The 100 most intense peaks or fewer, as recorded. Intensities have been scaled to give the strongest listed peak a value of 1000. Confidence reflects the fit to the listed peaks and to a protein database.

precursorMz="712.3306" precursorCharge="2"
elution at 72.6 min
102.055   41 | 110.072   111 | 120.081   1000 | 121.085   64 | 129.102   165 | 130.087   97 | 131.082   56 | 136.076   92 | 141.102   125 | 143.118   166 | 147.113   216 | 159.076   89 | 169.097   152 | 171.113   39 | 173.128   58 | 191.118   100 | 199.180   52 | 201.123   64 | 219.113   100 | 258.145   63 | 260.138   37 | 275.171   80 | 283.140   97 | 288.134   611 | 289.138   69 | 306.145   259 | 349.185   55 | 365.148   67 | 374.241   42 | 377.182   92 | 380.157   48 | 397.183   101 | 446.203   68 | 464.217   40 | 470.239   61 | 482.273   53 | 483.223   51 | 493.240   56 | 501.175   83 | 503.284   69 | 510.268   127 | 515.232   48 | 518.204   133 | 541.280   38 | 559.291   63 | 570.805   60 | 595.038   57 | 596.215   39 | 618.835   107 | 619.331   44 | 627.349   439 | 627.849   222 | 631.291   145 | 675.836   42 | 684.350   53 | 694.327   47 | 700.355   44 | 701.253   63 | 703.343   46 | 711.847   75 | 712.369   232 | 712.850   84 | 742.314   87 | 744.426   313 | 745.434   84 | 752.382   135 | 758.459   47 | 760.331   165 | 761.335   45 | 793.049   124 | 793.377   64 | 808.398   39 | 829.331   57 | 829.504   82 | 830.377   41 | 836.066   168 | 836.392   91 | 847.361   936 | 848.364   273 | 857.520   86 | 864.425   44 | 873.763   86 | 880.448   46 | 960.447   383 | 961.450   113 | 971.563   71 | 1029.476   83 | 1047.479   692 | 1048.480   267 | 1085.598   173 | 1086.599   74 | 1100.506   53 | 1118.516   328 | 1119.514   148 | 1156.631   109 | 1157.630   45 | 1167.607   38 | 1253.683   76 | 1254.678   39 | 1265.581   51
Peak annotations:
| m/z | ion |
|---|---|
| 147.113 | y(1) |
| 365.148 | y(3) |
| 518.204 | y(4) |
| 631.291 | y(5) |
| 760.331 | y(6) |
| 847.361 | y(7) |
| 960.447 | y(8) |
| 1047.479 | y(9) |
| 1118.516 | y(10) |
| 1265.581 | y(11) |
| 159.076 | b(2) |
| 306.145 | b(3) |
| 377.182 | b(4) |
| 464.217 | b(5) |
| 793.377 | b(8) |
| 129.102 | y(1)-H2O |
| 130.087 | y(1)-NH3 |
| 501.175 | y(4)-NH3 |
| 742.314 | y(6)-H2O |
| 1029.476 | y(9)-H2O |
| 515.232 | y(9)-H2O++ |
| 1100.506 | y(10)-H2O |
| 288.134 | b(3)-H2O |
| 446.203 | b(5)-H2O |
| 559.291 | b(6)-H2O |
| 131.082 | a(2) |
| 349.185 | a(4) |
| 173.128 | internal-SL-CO |
| 191.118 | internal-FA-CO |
| 201.123 | internal-SL |
| 219.113 | internal-FA |
| 483.223 | internal-SELH[Oxidation] |
| 102.055 | immonium E |
| 110.072 | immonium H |
| 120.081 | immonium F |
| 121.085 | immonium F 13C |
| 289.138 | b(3)-H2O 13C |
| 761.335 | y(6) 13C |
| 848.364 | y(7) 13C |
| 961.450 | y(8) 13C |
| 1048.480 | y(9) 13C |
| 1119.514 | y(10) 13C |
Candidates, best first:
- GTFASLSELH[Oxidation]CDK 90%
Modified residues: oxidation on H10
Molecular formula: C60H94N16O22S
Calculated monoisotopic mass: 1422.6449 Da
Mass error: +1.2 ppm
Bonds covered: 10 of 12
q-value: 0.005
Order taken from the database: G1-T2, C11-D12

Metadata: Organism of origin: Mus musculus. Sample details: strain: C57BL/10J; extract: SDS lysate, MED FASP LysC and trypsin digest. Proteins were proteolysed with trypsin. Acquisition: HCD on Q Exactive HF.